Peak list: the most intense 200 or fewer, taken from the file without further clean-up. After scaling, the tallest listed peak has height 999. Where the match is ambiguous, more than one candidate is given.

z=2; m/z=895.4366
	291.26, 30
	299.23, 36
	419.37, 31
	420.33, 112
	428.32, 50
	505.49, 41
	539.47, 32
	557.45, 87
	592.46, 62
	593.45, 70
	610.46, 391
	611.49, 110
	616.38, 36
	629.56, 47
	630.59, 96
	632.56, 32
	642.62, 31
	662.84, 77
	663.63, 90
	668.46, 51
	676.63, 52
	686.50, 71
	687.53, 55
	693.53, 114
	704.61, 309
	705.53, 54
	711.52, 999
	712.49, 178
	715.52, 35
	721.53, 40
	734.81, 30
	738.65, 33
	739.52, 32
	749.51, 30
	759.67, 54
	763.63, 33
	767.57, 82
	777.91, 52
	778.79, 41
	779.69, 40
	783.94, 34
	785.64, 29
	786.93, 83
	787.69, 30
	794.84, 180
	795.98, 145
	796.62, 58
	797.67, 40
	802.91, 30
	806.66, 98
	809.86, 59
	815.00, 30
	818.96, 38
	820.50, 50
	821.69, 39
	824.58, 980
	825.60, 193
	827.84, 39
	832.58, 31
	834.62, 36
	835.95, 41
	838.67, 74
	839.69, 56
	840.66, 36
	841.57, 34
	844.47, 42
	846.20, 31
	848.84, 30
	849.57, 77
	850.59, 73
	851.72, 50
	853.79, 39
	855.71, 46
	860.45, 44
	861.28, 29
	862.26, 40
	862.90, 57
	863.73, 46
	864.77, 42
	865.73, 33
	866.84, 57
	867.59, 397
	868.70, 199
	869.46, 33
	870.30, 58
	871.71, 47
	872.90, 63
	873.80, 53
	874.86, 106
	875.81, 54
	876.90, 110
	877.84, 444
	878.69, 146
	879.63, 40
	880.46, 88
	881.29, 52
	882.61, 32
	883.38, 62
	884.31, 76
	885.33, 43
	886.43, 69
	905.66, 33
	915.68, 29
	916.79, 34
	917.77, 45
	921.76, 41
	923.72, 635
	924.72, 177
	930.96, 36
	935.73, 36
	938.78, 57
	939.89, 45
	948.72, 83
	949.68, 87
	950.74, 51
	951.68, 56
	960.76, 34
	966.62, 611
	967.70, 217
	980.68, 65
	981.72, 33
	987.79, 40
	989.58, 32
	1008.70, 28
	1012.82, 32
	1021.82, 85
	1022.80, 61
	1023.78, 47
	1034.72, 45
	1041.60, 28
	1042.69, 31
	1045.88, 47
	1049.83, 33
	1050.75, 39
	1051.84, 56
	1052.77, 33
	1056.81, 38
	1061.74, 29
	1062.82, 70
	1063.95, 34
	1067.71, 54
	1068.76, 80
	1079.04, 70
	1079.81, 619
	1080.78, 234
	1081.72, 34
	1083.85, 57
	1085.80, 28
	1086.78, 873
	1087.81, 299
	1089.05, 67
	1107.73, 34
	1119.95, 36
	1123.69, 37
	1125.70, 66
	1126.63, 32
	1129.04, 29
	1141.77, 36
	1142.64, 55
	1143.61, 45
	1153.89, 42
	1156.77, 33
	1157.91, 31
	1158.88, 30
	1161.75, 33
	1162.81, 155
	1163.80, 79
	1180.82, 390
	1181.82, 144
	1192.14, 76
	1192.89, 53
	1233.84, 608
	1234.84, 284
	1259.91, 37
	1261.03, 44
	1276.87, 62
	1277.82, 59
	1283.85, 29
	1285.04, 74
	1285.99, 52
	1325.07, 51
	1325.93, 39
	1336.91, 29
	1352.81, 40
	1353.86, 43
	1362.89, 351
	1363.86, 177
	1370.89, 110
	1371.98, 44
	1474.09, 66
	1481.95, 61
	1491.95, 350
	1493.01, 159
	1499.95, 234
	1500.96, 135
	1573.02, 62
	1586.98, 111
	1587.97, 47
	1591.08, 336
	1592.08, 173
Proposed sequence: AQVEEFYVITW(kyn)ESGK
Probability: 90%
PTMs: oxidation to kynurenine on W11 | Calculated mass: 1788.8570 Da | Precursor error: +0.9 ppm | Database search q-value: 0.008 | Neutral mass: 1788.859 Da | Stretches of unproven order: A1-Q2, G14-K15
Marked peaks: 420.33 -> y4, 539.47 -> b5-H2O, 557.45 -> b5, 592.46 -> y5-H2O, 593.45 -> y5-NH3, 610.46 -> y5, 611.49 -> y5 iso1, 686.50 -> b6-H2O, 693.53 -> y6-H2O, 704.61 -> b6, 705.53 -> b6 iso1, 711.52 -> y6, 712.49 -> y6 iso1, 806.66 -> y7-H2O, 824.58 -> y7, 825.60 -> y7 iso1, 849.57 -> b7-H2O, 867.59 -> b7, 868.70 -> b7 iso1, 905.66 -> y8-H2O, 923.72 -> y8, 924.72 -> y8 iso1, 948.72 -> b8-H2O, 949.68 -> b8-NH3, 950.74 -> b8-NH3 iso1, 966.62 -> b8, 967.70 -> b8 iso1, 1061.74 -> b9-H2O, 1068.76 -> y9-H2O, 1079.81 -> b9, 1080.78 -> b9 iso1, 1086.78 -> y9, 1087.81 -> y9 iso1, 1162.81 -> b10-H2O, 1180.82 -> b10, 1181.82 -> b10 iso1, 1233.84 -> y10, 1234.84 -> y10 iso1, 1353.86 -> b11-NH3, 1362.89 -> y11, 1363.86 -> y11 iso1, 1370.89 -> b11, 1371.98 -> b11 iso1, 1481.95 -> b12-H2O, 1491.95 -> y12, 1493.01 -> y12 iso1, 1499.95 -> b12, 1500.96 -> b12 iso1, 1573.02 -> y13-H2O, 1586.98 -> b13, 1587.97 -> b13 iso1, 1591.08 -> y13, 1592.08 -> y13 iso1

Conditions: Sample from Selaginella moellendorffii. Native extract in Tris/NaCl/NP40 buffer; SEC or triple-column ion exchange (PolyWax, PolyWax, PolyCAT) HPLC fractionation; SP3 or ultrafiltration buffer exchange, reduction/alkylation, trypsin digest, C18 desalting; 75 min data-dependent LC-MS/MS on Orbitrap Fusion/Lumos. Sample details: run type: fraction series; material: green tissue; extract: native protein extract, size exclusion chromatography; fraction: SEC fraction 05. Proteins were cut into peptides with trypsin. Acquisition was done on Orbitrap Fusion Lumos. Fragment m/z values are accurate only to about 0.5.